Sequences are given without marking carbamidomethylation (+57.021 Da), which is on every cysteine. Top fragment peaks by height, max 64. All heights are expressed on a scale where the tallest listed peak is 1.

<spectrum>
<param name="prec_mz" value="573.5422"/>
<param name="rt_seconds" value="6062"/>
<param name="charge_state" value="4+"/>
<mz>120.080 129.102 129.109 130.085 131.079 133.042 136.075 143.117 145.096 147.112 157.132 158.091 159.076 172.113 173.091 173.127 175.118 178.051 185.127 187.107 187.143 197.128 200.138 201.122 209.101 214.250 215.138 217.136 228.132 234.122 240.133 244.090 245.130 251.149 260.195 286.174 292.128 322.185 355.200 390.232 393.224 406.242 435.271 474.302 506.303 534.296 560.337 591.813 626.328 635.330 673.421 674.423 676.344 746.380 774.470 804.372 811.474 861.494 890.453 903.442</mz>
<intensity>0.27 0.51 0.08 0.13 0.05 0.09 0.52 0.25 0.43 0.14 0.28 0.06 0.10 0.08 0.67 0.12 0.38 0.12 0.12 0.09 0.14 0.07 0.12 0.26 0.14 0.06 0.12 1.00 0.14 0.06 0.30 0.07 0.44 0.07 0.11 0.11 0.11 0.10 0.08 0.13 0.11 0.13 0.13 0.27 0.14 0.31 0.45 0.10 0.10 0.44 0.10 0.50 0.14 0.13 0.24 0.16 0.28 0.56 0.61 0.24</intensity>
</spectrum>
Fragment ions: y1 +R = 175.12; y4 +SLV = 474.30; y6 +SI = 674.42; y7 +H = 811.47; y7^2+ = 406.24; y10^2+ +GQA = 534.30; y11^2+ +D = 591.81; y12^2+ +S = 635.33; b2 +AL = 185.13; b4 +LH = 435.27; b5 +A = 506.30; y1-NH3 = 158.09; y12-H2O^2+ = 626.33; a2 = 157.13; int(LHA) = 322.19; immonium C(cam) = 133.04
Candidates:
#1 ALLHAPTGTCSDGQAHSISLVR (90%)
Modified residues: only the fixed ones | Elemental formula: C96H159N31O32S | Mass error: -4.0 ppm | Intensity explained: 26% | Backbone bonds with an ion: 10 of 21 | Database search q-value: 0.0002 | Protein match: Laminin subunit alpha-1 (LAMA1, P25391) | Species: Homo sapiens | Observed mass: 2290.140 Da | Residues the ladder does not order: A1-L2, L3-H4, P6-C10, G13-A15, S17-I18, S19-V21

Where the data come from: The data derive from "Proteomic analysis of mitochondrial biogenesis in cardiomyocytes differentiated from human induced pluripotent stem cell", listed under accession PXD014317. The study covers Homo sapiens and Mus musculus. Sample details: material: iPSC-derived cardiomyocytes; time: day 12 of differentiation; extract: mitochondria-enriched protein extract. For digestion, trypsin was used. Spectrometer: Q Exactive.